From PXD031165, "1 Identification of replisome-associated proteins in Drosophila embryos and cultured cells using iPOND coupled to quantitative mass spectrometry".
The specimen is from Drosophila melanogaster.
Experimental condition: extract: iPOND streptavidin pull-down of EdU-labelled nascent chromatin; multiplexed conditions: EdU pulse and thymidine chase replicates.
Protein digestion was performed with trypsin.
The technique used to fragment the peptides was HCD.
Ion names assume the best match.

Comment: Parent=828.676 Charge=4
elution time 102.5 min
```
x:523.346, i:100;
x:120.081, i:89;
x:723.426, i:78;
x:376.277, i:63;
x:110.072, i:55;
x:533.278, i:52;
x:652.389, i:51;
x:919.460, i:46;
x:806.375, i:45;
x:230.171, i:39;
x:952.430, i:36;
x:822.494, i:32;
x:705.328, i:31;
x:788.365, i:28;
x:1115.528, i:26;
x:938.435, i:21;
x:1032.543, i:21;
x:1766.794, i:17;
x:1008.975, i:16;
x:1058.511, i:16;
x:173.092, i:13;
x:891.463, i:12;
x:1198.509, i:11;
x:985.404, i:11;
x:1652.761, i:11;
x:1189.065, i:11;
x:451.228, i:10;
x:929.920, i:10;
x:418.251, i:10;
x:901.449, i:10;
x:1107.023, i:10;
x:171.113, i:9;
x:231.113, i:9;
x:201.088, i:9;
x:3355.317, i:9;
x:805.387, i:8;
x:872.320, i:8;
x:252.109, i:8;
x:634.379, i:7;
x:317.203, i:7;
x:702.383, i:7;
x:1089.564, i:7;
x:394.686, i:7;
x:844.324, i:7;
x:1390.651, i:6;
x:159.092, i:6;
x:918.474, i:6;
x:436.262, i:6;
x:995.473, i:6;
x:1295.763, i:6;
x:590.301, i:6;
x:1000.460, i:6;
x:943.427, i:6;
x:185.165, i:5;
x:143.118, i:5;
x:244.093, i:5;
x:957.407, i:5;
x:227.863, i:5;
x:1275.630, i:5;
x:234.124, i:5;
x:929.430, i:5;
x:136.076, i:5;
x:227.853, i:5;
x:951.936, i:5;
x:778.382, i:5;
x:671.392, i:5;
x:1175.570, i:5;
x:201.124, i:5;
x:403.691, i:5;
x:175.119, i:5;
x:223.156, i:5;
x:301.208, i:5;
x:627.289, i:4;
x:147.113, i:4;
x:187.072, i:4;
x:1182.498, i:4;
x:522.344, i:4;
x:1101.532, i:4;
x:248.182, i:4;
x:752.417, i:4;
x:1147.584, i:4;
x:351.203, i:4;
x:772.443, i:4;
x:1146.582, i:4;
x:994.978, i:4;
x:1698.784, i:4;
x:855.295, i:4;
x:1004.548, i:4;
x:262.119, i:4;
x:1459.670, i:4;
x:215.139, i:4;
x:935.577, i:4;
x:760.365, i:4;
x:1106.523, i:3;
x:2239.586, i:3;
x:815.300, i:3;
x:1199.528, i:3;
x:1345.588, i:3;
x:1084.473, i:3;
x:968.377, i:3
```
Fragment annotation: 376.28 is y1, 523.35 is y2, 652.39 is y3, 723.43 is y4, 822.49 is y5, 935.58 is y6, 1295.76 is y9, 317.20 is b1, 418.25 is b2, 533.28 is b3, 590.30 is b4, 705.33 is b5, 806.38 is b6, 919.46 is b7, 1032.54 is b8, 1089.56 is b9, 1146.58 is b10, 1275.63 is b11, 1390.65 is b12, 1652.76 is b14, 1766.79 is b15, 952.43 is b16++, 1008.98 is b17++, 1058.51 is b18++, 1115.53 is b19++, 1189.07 is b20++, 634.38 is y3-H2O, 788.37 is b6-H2O, 901.45 is b7-H2O, 943.43 is b16-H2O++, 1000.46 is b17-NH3++, 1106.52 is b19-H2O++, 1107.02 is b19-NH3++, 778.38 is a6, 891.46 is a7, 1004.55 is a8, 143.12 is internal LG-CO, 171.11 is internal LG, 173.09 is internal AE-CO, 187.07 is internal GE, 201.09 is internal AE, 215.14 is internal TL, 234.12 is internal NF-CO, 244.09 is internal GGE, 252.11 is internal NH, 262.12 is internal NF, 110.07 is immonium H, 120.08 is immonium F, 230.17 is cleaved tag, 1147.58 is b10 13C
Best hit: [TMT6plex]-STN[Deamidated]GDTLLGGEDFDNHIVNFLVAEFK[TMT6plex] 99%
Theoretical neutral mass: 3310.6763 Da
Intensity explained: 79%
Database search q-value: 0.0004
Organism: Drosophila melanogaster
Residues the ladder does not order: F13-D14